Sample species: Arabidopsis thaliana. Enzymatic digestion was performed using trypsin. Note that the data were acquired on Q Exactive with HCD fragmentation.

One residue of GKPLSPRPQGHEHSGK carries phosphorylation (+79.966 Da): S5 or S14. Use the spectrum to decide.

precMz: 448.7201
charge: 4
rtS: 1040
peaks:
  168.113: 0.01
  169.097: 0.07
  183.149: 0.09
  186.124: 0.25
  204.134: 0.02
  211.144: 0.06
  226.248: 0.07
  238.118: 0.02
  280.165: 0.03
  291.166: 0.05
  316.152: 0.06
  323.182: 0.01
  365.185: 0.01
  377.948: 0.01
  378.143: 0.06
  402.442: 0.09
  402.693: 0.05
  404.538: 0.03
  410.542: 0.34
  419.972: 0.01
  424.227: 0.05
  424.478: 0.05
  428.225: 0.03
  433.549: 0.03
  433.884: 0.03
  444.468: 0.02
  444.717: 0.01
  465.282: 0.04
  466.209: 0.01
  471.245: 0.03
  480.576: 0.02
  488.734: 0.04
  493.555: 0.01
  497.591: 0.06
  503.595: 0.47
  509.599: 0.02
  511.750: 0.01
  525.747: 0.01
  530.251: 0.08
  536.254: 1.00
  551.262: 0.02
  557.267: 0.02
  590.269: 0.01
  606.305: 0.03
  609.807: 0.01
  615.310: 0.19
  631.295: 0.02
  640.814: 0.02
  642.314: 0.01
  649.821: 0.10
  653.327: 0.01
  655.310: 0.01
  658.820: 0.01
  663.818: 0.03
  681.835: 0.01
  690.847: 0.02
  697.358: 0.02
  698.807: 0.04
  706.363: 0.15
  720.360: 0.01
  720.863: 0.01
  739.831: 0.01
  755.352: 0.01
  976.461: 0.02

The signal assigned to y3 at 291.166, y11^3+ at 410.542 and y11^2+ at 615.310 is compatible with S5 and not with S14. The site is S5: GKPLS[+79.9663]PRPQGHEHSGK.

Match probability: 0.99
Fragment assignments: 168.11 [b2-H2O] | 169.10 [b2-NH3] | 183.15 [internal PL-CO] | 186.12 [b2] | 204.13 [y2] | 211.14 [internal PL] | 291.17 [y3] | 378.14 [internal PLS[+79.9663]] | 402.44 [y14^4+] | 402.69 [y14^4+ isotope] | 410.54 [y11^3+] | 424.23 [prec-H3PO4^4+] | 424.48 [prec-H3PO4^4+ isotope] | 428.23 [y4] | 444.47 [prec-NH3^4+] | 444.72 [prec-NH3^4+ isotope] | 465.28 [b5-H3PO4] | 466.21 [y12^3+] | 488.73 [y9^2+] | 530.25 [b14^3+] | 536.25 [y14^3+] | 557.27 [y5] | 606.31 [y11-H2O^2+] | 615.31 [y11^2+] | 631.30 [internal PLS[+79.9663]PR] | 649.82 [y12-H3PO4^2+] | 698.81 [y12^2+] | 706.36 [y13-H3PO4^2+] | 755.35 [y13^2+] | 976.46 [y9]